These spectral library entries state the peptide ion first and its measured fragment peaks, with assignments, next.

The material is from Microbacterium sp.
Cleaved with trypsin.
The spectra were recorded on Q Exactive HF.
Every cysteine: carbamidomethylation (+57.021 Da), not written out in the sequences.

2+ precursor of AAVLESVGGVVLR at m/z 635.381
143.0813 / 0.144 b2
143.7193 / 0.102
175.1189 / 0.154 y1
185.1640 / 0.379 internal VL-CO
197.1280 / 0.147
213.1594 / 0.362 internal VL
242.1503 / 0.843 b3
243.1336 / 0.165 internal LE
302.5625 / 0.120
589.2883 / 0.111
600.3826 / 0.935 y6
699.4426 / 0.308
786.4842 / 0.894 y8
915.5276 / 1.000 y9
1028.6051 / 0.502 y10
1058.5316 / 0.302
ID confidence: very strong, 99%

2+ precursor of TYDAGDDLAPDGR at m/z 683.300
101.0709 / 0.054
136.0762 / 0.108 Y immonium
159.0769 / 0.040 internal DA-CO
187.0713 / 0.053 internal DA
187.1435 / 0.053
232.1396 / 0.420 y2
237.1228 / 1.000 a2
265.1166 / 0.182 b2
279.0968 / 0.058 internal YD
380.1451 / 0.280 b3
444.2188 / 0.332 y4
515.2582 / 0.209 y5
628.3405 / 0.191 y6
743.3687 / 0.189 y7
858.3905 / 0.061 y8
915.4211 / 0.383 y9
986.4501 / 0.293 y10
1101.4788 / 0.542 y11
ID confidence: very strong, 99%

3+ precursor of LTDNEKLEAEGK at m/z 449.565
102.0558 / 0.083 E immonium
110.0717 / 0.095
125.1075 / 0.093
129.1025 / 0.831 y1-H2O
130.0865 / 0.118 y1-NH3
142.1230 / 0.302
147.1130 / 0.127 y1
152.1075 / 0.083
171.0771 / 0.081
186.1237 / 0.092 y2-H2O
187.1442 / 0.442 a2
189.0876 / 0.102 internal TD-CO
204.1344 / 1.000 y2
212.5046 / 0.099
215.1396 / 0.095 b2
217.0824 / 0.128 internal TD
230.0771 / 0.088 internal DN
315.1669 / 0.087 y3-H2O
333.1734 / 0.084 y3
404.2155 / 0.242 y4
509.2585 / 0.100 y9(2+)
533.2598 / 0.297 y5
566.7769 / 0.262 y10(2+)
617.3048 / 0.138 y11(2+)
646.3401 / 0.383 y6
658.3276 / 0.084
659.3294 / 0.108
774.4379 / 0.260 y7
ID confidence: very strong, 99%